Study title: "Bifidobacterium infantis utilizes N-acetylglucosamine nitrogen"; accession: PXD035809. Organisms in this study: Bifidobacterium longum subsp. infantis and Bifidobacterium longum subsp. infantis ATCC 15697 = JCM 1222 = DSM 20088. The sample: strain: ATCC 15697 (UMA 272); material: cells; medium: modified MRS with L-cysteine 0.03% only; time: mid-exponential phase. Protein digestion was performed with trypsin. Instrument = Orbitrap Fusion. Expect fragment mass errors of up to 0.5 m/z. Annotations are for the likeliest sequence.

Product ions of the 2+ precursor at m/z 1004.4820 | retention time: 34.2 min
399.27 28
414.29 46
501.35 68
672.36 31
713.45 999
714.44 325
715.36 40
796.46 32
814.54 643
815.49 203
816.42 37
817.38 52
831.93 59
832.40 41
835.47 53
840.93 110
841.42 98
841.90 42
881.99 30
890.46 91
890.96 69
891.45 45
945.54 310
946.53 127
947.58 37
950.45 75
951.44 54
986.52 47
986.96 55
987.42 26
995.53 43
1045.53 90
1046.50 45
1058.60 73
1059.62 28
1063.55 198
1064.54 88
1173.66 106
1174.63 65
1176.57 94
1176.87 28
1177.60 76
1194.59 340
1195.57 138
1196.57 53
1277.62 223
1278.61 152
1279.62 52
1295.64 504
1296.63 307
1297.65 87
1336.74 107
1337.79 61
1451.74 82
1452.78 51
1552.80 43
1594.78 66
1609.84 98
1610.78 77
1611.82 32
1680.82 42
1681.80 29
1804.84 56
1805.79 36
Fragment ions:
| m/z | ion |
|---|---|
| 414.29 | y4 |
| 501.35 | y5 +S |
| 713.45 | y7 +PD |
| 814.54 | y8 +T |
| 945.54 | y9 +M |
| 1058.60 | y10 +I |
| 1173.66 | y11 +D |
| 1336.74 | y12 +Y |
| 1451.74 | y13 +D |
| 1552.80 | y14 +T |
| 1609.84 | y15 +G |
| 1680.82 | y16 +A |
| 840.93 | y16++ |
| 890.46 | y17++ +V |
| 399.27 | b4 |
| 672.36 | b7 +GTD |
| 835.47 | b8 +Y |
| 950.45 | b9 +D |
| 1063.55 | b10 +I |
| 1194.59 | b11 +M |
| 1295.64 | b12 +T |
| 1594.78 | b15 +PDS |
| 1804.84 | b17 +PI |
| 831.93 | y16-H2O++ |
| 817.38 | b8-H2O |
| 1045.53 | b10-H2O |
| 1176.57 | b11-H2O |
| 1277.62 | b12-H2O |
| 995.53 | precursor-H2O++ |
| 714.44 | y7 13C |
| 815.49 | y8 13C |
| 946.53 | y9 13C |
| 951.44 | b9 13C |
| 1046.50 | b10-H2O 13C |
| 1059.62 | y10 13C |
| 1064.54 | b10 13C |
| 1174.63 | y11 13C |
| 1195.57 | b11 13C |
| 1278.61 | b12-H2O 13C |
| 1296.63 | b12 13C |
| 1337.79 | y12 13C |
| 1452.78 | y13 13C |
| 1610.78 | y15 13C |
| 1681.80 | y16 13C |
| 1805.79 | b17 13C |
Sequence: DIVAGTDYDIMTPDSPIGK, 99%
Modified residues: none | Elemental formula: C87H138N20O32S | Theoretical neutral mass: 2006.9507 Da | Error: -0.6 ppm | Matched intensity: 88% | Bond coverage: 14 of 18 | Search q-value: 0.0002 | Source protein: Transcription elongation factor GreA (greA, B7GTE2) | Position in protein: 109-127